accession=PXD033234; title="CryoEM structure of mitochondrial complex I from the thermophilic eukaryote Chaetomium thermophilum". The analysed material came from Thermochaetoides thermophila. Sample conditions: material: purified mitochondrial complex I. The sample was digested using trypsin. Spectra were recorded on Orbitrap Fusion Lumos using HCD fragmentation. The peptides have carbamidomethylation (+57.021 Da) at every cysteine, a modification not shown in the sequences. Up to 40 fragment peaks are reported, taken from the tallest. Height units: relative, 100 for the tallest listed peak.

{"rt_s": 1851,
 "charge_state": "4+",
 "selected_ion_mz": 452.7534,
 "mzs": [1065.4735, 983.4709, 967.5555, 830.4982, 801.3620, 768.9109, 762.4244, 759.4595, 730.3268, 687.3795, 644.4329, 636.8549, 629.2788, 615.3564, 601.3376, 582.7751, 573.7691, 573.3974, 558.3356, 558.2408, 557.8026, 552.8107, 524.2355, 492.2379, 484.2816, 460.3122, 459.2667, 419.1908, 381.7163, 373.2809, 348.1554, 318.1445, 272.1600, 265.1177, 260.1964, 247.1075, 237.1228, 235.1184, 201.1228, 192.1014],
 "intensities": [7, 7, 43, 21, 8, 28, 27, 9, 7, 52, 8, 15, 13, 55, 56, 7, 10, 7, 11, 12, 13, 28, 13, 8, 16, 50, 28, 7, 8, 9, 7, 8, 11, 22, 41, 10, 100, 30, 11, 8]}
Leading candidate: VATYTAPHHADAISIIK - 90%
Elemental formula: C82H130N22O24; Monoisotopic mass: 1806.9628 Da; Precursor mass error: +12.0 ppm; Explained intensity: 73%; Backbone bonds with an ion: 13 of 16; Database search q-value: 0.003; Source protein: methylcrotonoyl-CoA carboxylase (CTHT_0013320, G0S1E6); Neutral mass: 1806.984 Da; Termini: one end was not made by the enzyme; Stretches of unproven order: V1-T3, I16-K17
Fragment matches:
260.1964 y2
373.2809 y3
460.3122 y4
573.3974 y5
644.4329 y6
759.4595 y7
830.4982 y8
967.5555 y9
484.2816 y9^2
552.8107 y10^2
601.3376 y11^2
636.8549 y12^2
687.3795 y13^2
768.9109 y14^2
272.1600 b3
582.7751 b11^2
573.7691 b11-18^2
201.1228 int IS
235.1184 int PH
237.1228 int TY-28
247.1075 int TY-18
265.1177 int TY
558.2408 int PHHAD
629.2788 int PHHADA